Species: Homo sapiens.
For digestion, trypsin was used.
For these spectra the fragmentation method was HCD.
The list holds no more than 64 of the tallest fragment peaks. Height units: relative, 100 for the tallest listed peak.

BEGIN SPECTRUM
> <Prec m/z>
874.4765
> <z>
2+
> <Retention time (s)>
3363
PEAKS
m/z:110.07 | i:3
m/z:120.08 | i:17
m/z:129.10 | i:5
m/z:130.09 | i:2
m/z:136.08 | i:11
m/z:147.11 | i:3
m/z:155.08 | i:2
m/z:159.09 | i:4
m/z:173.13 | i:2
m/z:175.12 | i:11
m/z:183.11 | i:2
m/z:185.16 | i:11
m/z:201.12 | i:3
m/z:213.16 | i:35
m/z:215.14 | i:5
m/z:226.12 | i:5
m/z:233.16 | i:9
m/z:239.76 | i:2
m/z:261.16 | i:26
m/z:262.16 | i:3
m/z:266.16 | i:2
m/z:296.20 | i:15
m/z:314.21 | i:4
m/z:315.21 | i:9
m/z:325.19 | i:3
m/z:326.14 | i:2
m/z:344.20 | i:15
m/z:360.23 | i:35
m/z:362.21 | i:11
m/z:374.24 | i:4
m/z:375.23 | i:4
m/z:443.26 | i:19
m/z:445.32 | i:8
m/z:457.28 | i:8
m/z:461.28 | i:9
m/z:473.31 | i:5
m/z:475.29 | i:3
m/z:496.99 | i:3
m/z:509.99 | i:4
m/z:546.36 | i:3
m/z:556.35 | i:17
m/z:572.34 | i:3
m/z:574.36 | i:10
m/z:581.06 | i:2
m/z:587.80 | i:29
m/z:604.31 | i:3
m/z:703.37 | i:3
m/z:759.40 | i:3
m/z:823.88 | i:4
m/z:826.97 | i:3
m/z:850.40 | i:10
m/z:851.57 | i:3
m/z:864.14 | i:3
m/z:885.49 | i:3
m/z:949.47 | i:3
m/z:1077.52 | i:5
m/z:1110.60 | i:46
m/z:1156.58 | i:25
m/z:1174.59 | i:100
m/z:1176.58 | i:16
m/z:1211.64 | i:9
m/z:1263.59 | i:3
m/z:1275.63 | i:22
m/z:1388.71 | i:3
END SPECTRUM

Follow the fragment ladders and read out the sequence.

Precursor (2+) at m/z 874.4765: neutral mass 1746.938 Da.

y series (read from the C-terminus; start 19.018, water plus a proton):
y1 175.12: +156.10 = R
y2 262.16: +87.04 = S
y3 375.23: +113.07 = L/I
y5 604.31: +229.08 = possibly D + N (order not shown)
y6 703.37: +99.06 = V
y7 850.40: +147.03 = M(+15.99)
y8 949.47: +99.07 = V
y9 1077.52: +128.05 = Q
y10 1174.59: +97.07 = P
y11 1275.63: +101.04 = T
y12 1388.71: +113.08 = L/I
From the last y ion to the whole peptide (MH+): 359.24 = a gap of unknown composition

b ladder as read from the N-terminus, with a proton (1.007) as the base:
b2 213.16: +212.15 = possibly L/I + V (order not shown)
b3 360.23: +147.07 = F
b4 473.31: +113.08 = L/I
b5 574.36: +101.05 = T

Sequence with mass gaps: [gap 212.15]FLTPQVM(ox)V[gap 229.08]LSR. Mass does not tell L from I, so L stands for either.

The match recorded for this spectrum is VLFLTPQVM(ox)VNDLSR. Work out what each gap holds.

- VL: calculated 212.152, observed 212.15
- ND: calculated 229.070, observed 229.08
Peptide mass: 1746.934 Da (calculated).

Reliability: 99%
Marked peaks:
y_1 +R 175.12
y_2 +S 262.16
y_3 +L 375.23
y_5 +ND 604.31
y_6 +V 703.37
y_7 +M(ox) 850.40
y_8 +V 949.47
y_9 +Q 1077.52
y_10 +P 1174.59
y_10^2+ 587.80
y_11 +T 1275.63
y_12 +L 1388.71
b_2 +VL 213.16
b_3 +F 360.23
b_4 +L 473.31
b_5 +T 574.36
y_10-CH4SO 1110.60
y_10-H2O 1156.58
y_11-CH4SO 1211.64
y_13-H2O^2+ 759.40
b_5-H2O 556.35
a_2 185.16
a_4 445.32
internal-LS-CO 173.13
internal-LS-H2O 183.11
internal-LS 201.12
internal-LT 215.14
internal-PQ 226.12
internal-LF-CO 233.16
internal-LF 261.16
internal-PQV 325.19
internal-FLT-H2O 344.20
internal-FLT 362.21
internal-LFL 374.24
internal-LFLT 475.29
imm. F 120.08